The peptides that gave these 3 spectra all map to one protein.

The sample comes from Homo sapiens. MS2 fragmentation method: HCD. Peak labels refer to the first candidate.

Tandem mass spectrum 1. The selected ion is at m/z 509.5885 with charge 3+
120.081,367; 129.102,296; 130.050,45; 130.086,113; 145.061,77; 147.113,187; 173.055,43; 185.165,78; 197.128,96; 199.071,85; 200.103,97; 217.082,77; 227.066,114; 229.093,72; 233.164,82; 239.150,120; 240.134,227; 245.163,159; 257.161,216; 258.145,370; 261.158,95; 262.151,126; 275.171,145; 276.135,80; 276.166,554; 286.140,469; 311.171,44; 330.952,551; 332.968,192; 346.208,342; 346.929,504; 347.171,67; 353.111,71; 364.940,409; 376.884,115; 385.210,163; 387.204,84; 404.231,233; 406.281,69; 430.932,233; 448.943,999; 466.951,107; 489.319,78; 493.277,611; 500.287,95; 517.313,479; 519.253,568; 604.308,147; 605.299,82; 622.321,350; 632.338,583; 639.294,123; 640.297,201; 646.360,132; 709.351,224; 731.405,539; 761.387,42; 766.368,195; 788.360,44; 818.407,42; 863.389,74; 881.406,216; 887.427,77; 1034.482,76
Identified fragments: y4 (493.277), b4 (517.313), y2-NH3 (258.145), b2-H2O++ (120.081), y5 (622.321), y3 (346.208), y1-H2O (129.102), b3 (404.231), b2-NH3 (240.134), y6 (709.351), y8 (881.406), b2 (257.161), y7 (766.368), y1 (147.113), y5-H2O (604.308), y2 (275.171), b5 (646.360), b2-H2O (239.150), y1-NH3 (130.086), b4-NH3 (500.287), b3-NH3 (387.204), y5-NH3 (605.299), a4 (489.319), b8-H2O (887.427), b9 (1034.482), y8-H2O (863.389), internal FAQ (347.171), b7 (818.407), b6 (761.387)
Candidates:
1. KQFIEN[+0.9840]GSEFAQK	firm

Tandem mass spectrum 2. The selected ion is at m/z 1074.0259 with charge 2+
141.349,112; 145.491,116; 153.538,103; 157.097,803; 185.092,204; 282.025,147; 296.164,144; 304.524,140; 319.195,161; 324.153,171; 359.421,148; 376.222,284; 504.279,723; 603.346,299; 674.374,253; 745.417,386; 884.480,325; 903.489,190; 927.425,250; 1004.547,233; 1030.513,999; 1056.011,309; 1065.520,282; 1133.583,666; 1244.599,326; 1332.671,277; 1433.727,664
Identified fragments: y21++ (1030.513), a2 (157.097), y5 (504.279), y12 (1133.583), y15 (1433.727), y8 (745.417), y13-NH3 (1244.599), y6 (603.346), y4 (376.222), p-NH3++ (1065.520), y14 (1332.671), y7 (674.374), y11 (1004.547), b2 (185.092), y10 (903.489), internal PPE (324.153), y3 (319.195)
Candidates:
1. SPPETTTTAQETSAAAVQGTAK	firm

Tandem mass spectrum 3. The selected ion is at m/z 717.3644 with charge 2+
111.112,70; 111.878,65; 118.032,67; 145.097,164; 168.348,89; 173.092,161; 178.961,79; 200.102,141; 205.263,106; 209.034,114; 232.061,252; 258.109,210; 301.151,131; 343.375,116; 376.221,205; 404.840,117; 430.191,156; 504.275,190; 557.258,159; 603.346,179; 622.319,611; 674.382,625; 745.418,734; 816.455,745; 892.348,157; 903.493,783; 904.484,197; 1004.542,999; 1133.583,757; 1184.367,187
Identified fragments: y11 (1004.542), y10 (903.493), y12 (1133.583), y9 (816.455), y8 (745.418), y7 (674.382), y13-H2O++ (622.319), internal QE (258.109), y4 (376.221), y5 (504.275), y6 (603.346), a2 (145.097), b2 (173.092), b4 (430.191), internal AQ (200.102), b3 (301.151)
Candidates:
1. TAQETSAAAVQGTAK	firm

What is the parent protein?
Extracellular glycoprotein lacritin (LACRT, Q9GZZ8).

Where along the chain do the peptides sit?
SPPETTTTAQETSAAAVQGTAK (52-73), TAQETSAAAVQGTAK (59-73), KQFIENGSEFAQK (114-126).

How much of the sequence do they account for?
35 out of 138 residues (25%).